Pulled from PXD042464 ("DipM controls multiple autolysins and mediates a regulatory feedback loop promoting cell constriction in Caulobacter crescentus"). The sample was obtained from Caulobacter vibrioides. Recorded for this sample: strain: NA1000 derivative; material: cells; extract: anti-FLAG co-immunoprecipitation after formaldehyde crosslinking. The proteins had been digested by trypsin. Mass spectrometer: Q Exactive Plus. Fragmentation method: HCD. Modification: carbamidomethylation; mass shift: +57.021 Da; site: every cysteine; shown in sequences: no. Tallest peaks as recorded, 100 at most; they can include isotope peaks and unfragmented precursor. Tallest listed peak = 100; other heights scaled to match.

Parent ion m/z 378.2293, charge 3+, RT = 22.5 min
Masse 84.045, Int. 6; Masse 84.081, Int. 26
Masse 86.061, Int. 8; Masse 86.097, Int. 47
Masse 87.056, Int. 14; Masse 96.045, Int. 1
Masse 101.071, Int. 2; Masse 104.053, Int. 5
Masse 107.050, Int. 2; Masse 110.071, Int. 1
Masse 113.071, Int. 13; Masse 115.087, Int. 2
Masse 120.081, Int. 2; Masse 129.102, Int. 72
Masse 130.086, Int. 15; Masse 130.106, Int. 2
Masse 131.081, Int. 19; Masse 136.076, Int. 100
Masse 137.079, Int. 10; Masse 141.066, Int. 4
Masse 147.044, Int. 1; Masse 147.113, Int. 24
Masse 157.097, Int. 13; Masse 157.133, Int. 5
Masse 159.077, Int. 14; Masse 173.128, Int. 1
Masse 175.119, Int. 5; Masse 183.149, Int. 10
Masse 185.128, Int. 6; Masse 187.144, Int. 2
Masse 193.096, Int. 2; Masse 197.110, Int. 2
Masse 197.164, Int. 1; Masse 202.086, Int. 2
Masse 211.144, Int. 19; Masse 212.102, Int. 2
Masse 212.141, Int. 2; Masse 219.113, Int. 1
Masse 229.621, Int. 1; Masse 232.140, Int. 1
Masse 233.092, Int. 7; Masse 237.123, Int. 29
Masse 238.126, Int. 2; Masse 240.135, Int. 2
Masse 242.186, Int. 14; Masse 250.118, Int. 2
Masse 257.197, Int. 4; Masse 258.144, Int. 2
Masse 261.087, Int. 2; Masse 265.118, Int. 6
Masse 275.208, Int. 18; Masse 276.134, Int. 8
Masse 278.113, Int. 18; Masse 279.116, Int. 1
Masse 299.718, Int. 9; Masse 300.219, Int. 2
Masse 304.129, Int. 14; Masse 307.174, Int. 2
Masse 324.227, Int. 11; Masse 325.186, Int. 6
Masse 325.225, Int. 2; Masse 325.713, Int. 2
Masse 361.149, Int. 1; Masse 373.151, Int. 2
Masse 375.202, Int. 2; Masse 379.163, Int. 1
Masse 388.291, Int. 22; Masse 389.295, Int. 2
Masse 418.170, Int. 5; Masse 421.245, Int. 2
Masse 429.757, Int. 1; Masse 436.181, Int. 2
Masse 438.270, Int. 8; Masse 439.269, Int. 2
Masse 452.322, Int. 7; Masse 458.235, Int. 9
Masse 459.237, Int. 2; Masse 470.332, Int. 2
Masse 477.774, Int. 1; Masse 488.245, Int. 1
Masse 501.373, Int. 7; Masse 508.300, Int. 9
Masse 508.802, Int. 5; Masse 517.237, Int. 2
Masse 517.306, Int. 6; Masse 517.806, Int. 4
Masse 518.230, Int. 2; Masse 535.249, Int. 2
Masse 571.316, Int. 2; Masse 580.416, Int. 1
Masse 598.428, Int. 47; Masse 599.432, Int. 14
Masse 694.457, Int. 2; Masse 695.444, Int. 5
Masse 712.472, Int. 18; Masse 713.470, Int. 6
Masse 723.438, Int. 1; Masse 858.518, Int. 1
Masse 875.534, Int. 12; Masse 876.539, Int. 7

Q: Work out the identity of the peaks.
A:
136.076  Y immonium
129.102  a2
598.428  y5
86.097  L/I immonium
237.123  internal TY-CO
84.081  K-NH3 immonium
147.113  y1
388.291  y3
131.081  internal GT-CO
211.144  internal PL
275.208  y2
712.472  y6
278.113  internal YN
130.086  y1-NH3
242.186  internal LK
87.056  N immonium
159.077  internal GT
599.432  y5 isotope
157.097  b2
875.534  y7
324.227  internal PLL
137.079  Y immonium isotope
183.149  internal PL-CO
299.718  y5++
508.300  y9-H2O++
438.270  y7++
876.539  y7 isotope
501.373  y4
452.322  internal PLLK
325.186  internal NPL
713.470  y6 isotope
517.306  y9++
265.118  internal TY
508.802  y9-H2O++ isotope
695.444  y6-NH3
141.066  internal GT-H2O
257.197  y2-H2O
517.806  y9++ isotope
212.102  internal NP
250.118  internal YN-CO
300.219  y5++ isotope
258.144  b3
517.237  b5-H2O
535.249  b5
240.135  b3-H2O
130.106  a2 isotope
436.181  internal GTYN
389.295  y3 isotope
238.126  internal TY-CO isotope
279.116  internal YN isotope
361.149  internal TYN-H2O
379.163  internal TYN
429.757  y7-NH3++

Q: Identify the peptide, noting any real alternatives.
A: VGTYNPLLKK 0.99